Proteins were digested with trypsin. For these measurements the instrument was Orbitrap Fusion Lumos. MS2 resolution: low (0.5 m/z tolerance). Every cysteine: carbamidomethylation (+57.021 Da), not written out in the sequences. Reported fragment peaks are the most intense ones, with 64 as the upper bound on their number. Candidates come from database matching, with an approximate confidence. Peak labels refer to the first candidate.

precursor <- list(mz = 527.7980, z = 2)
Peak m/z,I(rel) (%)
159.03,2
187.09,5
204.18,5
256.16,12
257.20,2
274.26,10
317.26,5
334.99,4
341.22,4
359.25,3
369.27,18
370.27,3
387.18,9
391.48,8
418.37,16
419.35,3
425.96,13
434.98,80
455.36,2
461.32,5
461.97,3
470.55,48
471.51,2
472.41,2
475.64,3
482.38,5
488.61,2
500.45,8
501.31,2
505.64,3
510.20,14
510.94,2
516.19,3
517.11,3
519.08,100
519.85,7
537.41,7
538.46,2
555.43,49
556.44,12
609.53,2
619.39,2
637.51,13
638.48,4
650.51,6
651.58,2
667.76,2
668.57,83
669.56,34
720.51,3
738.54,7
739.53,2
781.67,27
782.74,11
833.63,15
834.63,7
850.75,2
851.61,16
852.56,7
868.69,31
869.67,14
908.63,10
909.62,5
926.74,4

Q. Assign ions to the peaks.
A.
- 204.18: y2
- 317.26: y3
- 418.37: y4
- 555.43: y5
- 668.57: y6
- 334.99: y6 2+
- 781.67: y7
- 391.48: y7 2+
- 868.69: y8
- 434.98: y8 2+
- 470.55: y9 2+
- 274.26: b3
- 500.45: b5
- 637.51: b6
- 738.54: b7
- 851.61: b8
- 908.63: b9
- 537.41: y5-H2O
- 650.51: y6-H2O
- 850.75: y8-H2O
- 425.96: y8-H2O 2+
- 256.16: b3-H2O
- 369.27: b4-H2O
- 482.38: b5-H2O
- 619.39: b6-H2O
- 720.51: b7-H2O
- 833.63: b8-H2O
- 359.25: a4
- 472.41: a5
- 519.08: p-H2O 2+
- 370.27: b4-H2O isotope
- 419.35: y4 isotope
- 501.31: b5 isotope
- 556.44: y5 isotope
- 638.48: b6 isotope
- 669.56: y6 isotope
- 739.53: b7 isotope
- 782.74: y7 isotope
- 834.63: b8-H2O isotope
- 852.56: b8 isotope
- 869.67: y8 isotope
- 909.62: b9 isotope

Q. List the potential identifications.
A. DASILHTIGK (99%)

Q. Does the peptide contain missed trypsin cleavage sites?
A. None were missed.